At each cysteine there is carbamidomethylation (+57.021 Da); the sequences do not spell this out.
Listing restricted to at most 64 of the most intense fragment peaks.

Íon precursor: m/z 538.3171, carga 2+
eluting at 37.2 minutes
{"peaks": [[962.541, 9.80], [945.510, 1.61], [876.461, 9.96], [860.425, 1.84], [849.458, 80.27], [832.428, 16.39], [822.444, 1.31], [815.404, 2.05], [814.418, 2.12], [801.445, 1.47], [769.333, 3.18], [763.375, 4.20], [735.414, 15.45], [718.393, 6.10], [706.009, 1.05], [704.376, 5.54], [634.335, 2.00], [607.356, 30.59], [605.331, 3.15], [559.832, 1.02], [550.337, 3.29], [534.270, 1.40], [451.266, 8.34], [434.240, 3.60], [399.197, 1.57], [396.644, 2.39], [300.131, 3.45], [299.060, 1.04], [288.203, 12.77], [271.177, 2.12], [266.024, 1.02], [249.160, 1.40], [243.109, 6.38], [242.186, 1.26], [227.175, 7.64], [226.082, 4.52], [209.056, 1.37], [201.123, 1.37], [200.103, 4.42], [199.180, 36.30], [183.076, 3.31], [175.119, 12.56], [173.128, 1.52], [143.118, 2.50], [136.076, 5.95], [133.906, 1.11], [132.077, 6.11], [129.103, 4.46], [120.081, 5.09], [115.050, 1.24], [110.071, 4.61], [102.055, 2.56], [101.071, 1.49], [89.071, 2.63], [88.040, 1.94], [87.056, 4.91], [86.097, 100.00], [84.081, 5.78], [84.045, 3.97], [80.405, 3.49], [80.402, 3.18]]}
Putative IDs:
1. IINQGVYIR - confident
Mods: none; Formula: C49H82N14O13; Mass error: +1.0 ppm; Measured neutral mass: 1074.620 Da; Order taken from the database: none
Annotation:
* 84.045 = imm. Q-NH3
* 86.097 = imm. L/I
* 87.056 = imm. N
* 101.071 = imm. Q
* 136.076 = imm. Y
* 175.119 = y1
* 199.180 = a2
* 227.175 = b2
* 243.109 = int. NQ
* 271.177 = y2-NH3
* 288.203 = y2
* 300.131 = int. NQG
* 399.197 = int. NQGV
* 434.240 = y3-NH3
* 451.266 = y3
* 550.337 = y4
* 607.356 = y5
* 718.393 = y6-NH3
* 735.414 = y6
* 832.428 = y7-NH3
* 849.458 = y7
* 945.510 = y8-NH3
* 962.541 = y8

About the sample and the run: Species sampled: Schistosoma mansoni. Sample conditions: material: esophageal fragment; time: adult, 45 days after mouse infection. Protease used: trypsin.